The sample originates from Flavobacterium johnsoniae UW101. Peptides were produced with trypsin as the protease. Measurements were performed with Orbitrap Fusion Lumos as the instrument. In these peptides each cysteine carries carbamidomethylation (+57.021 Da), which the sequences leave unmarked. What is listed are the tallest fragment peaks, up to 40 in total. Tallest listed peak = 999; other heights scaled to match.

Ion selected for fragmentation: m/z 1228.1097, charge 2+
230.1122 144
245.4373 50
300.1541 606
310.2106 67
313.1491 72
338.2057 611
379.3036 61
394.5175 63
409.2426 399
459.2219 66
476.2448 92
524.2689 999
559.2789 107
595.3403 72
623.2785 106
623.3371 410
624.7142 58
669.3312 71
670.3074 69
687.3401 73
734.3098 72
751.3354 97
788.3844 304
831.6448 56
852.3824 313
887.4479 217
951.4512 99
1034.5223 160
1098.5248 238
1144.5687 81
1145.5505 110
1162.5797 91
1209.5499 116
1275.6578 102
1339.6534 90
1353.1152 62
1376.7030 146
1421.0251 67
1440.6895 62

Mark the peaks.
230.11 int(TQ)
300.15 int(LAD)
310.21 a3
338.21 b3
409.24 b4
459.22 y4-NH3
476.24 y4
524.27 b5
559.28 y5-CH4SO
595.34 a6
623.28 y5
623.34 b6
687.34 y6-CH4SO
734.31 y6-NH3
751.34 y6
788.38 y7-CH4SO
852.38 y7
887.45 b8
951.45 y8
1034.52 y9-CH4SO
1098.52 y9
1162.58 y10-CH4SO
1209.55 y10-NH3
1275.66 y11-CH4SO
1339.65 y11
1376.70 y12-CH4SO

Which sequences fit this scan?
[Gln->pyro-Glu]-QILADVYTQTIQFVTQM[Oxidation]NNTK
Certainty: near certain, 99%
Also possible: -

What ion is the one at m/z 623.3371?
The peak at m/z 623.3371 is assigned to b6, which represents the first 6 residues (QILADV), charge 1+.